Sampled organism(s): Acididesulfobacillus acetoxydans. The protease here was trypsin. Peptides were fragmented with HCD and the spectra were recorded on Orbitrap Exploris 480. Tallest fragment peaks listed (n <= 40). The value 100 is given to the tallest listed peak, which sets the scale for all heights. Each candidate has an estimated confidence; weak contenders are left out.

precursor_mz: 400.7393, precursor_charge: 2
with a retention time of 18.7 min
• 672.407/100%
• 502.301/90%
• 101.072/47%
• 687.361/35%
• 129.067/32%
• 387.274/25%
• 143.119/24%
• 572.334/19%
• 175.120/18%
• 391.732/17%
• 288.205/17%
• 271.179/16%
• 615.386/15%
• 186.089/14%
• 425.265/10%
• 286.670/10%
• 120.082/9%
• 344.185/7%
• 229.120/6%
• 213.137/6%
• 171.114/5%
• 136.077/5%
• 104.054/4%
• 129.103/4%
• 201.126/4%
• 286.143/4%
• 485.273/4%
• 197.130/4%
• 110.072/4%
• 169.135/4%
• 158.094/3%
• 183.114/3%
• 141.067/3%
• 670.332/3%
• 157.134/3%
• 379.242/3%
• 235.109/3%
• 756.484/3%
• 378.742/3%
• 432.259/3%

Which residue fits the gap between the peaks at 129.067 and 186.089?
Measured gap 57.022 versus residue mass 57.021: a match to glycine (G).

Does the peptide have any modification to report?
No reportable modification.

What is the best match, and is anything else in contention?
GAGLDVLR (prob. 99%)

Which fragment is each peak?
175.120 y1 +R | 288.205 y2 +L | 387.274 y3 +V | 502.301 y4 +D | 615.386 y5 +L | 672.407 y6 +G | 129.067 b2 +GA | 186.089 b3 +G | 271.179 y2-NH3 | 485.273 y4-NH3 | 101.072 a2 | 158.094 a3 | 391.732 parent-H2O++ | 143.119 internal GL-CO | 171.114 internal GL | 201.126 internal LD-CO | 229.120 internal LD | 286.143 internal GLD

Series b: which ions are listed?
b2 and b3.

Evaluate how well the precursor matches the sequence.
A theoretical m/z of 400.7349 puts the error at +11.0 ppm.